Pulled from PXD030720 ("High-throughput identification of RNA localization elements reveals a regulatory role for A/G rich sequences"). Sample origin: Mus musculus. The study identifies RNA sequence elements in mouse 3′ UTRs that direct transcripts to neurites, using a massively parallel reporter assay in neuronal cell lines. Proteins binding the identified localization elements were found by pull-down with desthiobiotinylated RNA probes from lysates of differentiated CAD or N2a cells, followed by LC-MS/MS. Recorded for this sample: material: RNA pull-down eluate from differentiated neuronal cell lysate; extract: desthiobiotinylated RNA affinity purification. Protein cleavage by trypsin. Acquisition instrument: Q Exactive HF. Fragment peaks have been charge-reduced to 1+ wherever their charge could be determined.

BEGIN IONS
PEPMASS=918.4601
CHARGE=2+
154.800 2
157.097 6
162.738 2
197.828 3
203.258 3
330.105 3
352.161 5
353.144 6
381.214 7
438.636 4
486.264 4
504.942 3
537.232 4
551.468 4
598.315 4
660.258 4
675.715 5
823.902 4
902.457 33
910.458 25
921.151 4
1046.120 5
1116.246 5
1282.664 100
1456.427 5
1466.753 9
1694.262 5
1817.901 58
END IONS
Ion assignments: 902.457 y9; 1282.664 y13; 1466.753 y15; 352.161 b4-H2O; 353.144 b4-NH3; 537.232 b6-NH3; 157.097 internal GV; 381.214 internal PPSV
Hits:
1) QPGSPSPPSVPESGQGVTK (0.60)
Measured neutral mass: 1834.906 Da